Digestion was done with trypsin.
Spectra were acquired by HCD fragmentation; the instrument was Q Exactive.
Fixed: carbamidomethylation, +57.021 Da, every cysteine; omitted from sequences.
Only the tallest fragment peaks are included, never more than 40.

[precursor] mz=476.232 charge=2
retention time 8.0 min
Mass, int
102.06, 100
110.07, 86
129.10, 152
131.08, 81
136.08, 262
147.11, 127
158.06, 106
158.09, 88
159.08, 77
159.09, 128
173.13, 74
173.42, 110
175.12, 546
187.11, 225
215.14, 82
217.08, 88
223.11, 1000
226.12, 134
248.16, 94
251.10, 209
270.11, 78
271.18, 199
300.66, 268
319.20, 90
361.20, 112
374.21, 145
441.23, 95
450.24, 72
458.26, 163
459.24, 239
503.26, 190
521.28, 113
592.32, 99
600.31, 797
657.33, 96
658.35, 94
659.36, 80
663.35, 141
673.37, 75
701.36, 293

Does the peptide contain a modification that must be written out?
No modifications to list.

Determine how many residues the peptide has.
Residue count: 8.

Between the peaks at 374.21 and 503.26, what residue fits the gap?
A residue mass of 129.04, that of glutamate (E), matches the observed gap of 129.05.

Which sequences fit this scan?
SYTPEQAR, 98%

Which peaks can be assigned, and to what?
Imm-E: 102.06
Imm-Y: 136.08
y1-NH3: 158.09
y1: 175.12
a2: 223.11
b2: 251.10
y5++: 300.66
y3: 374.21
y4: 503.26
y5: 600.31
y6: 701.36

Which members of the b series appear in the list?
b2.